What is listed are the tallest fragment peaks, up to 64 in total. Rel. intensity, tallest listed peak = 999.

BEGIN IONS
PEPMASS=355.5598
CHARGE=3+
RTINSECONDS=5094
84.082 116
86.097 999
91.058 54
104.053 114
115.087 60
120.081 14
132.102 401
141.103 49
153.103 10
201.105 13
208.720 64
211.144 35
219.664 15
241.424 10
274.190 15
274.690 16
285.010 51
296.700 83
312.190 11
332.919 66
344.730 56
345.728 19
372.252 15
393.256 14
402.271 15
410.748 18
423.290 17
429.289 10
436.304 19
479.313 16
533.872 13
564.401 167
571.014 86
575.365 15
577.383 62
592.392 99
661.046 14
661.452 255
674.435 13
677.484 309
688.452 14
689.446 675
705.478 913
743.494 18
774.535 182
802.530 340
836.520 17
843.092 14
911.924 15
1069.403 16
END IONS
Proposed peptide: KPRPIIPML
Confidence: 0.99
Mods: none | Elemental formula: C50H89N13O10S | Error: -0.0 ppm | Bonds covered: 5 of 8 | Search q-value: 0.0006 | Source protein: Lysine-specific demethylase 4B (KDM4B, O94953) | Protein positions: 521-529 | Measured neutral mass: 1063.658 Da
Peaks accounted for:
* 84.082 = imm. K-NH3
* 86.097 = imm. L/I
* 104.053 = imm. M
* 132.102 = y1
* 211.144 = PI internal
* 296.700 = b5++
* 344.730 = b6-NH3++
* 393.256 = b7-NH3++
* 479.313 = b4
* 564.401 = a5
* 575.365 = b5-NH3
* 577.383 = PRPII internal
* 592.392 = b5
* 674.435 = PRPIIP internal
* 677.484 = a6
* 688.452 = b6-NH3
* 705.478 = b6
* 774.535 = a7
* 802.530 = b7

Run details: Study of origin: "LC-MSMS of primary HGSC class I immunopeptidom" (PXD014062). Source species: Homo sapiens. There was no protease digestion in this experiment. Mass spectrometer used: Q Exactive HF.